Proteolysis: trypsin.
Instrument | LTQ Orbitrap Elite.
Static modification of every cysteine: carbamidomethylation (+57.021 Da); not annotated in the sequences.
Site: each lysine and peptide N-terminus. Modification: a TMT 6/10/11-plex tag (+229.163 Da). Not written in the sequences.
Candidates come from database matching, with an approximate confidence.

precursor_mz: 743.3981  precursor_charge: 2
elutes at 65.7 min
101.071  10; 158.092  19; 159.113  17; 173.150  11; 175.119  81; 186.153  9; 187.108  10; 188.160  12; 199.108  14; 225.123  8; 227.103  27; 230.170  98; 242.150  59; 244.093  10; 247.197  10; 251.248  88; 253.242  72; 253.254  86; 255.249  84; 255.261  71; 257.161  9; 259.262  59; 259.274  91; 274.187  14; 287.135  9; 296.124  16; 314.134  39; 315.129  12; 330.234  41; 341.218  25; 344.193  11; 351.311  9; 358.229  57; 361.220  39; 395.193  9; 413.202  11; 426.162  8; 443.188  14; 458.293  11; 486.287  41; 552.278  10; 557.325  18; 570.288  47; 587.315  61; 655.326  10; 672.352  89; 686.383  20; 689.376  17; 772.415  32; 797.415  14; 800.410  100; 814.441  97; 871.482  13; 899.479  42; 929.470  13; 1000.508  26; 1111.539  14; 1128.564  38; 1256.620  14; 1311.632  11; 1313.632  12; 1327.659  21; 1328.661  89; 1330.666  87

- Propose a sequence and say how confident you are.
  QQADQVPESVR - high

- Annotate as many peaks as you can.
  175.119 y1
274.187 y2
361.220 y3
587.315 y5
686.383 y6
814.441 y7
929.470 y8
1000.508 y9
1128.564 y10
358.229 b1
486.287 b2
557.325 b3
672.352 b4
800.410 b5
899.479 b6
158.092 y1-NH3
257.161 y2-NH3
344.193 y3-NH3
570.288 y5-NH3
797.415 y7-NH3
1111.539 y10-NH3
655.326 b4-NH3
330.234 a1
458.293 a2
772.415 a5
871.482 a6
159.113 int(SV-CO)
187.108 int(SV)
199.108 int(PE-CO)
227.103 int(PE)
244.093 int(DQ)
296.124 int(PES-H2O)
314.134 int(PES)
315.129 int(QAD)
413.202 int(VPES)
443.188 int(QADQ)
101.071 Q immonium
230.170 whole tag

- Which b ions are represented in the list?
  b1, b2, b3, b4, b5 and b6.

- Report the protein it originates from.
  Vitellogenin (MGAL_10B083961, A0A8B6F3S5), residues 828 to 838.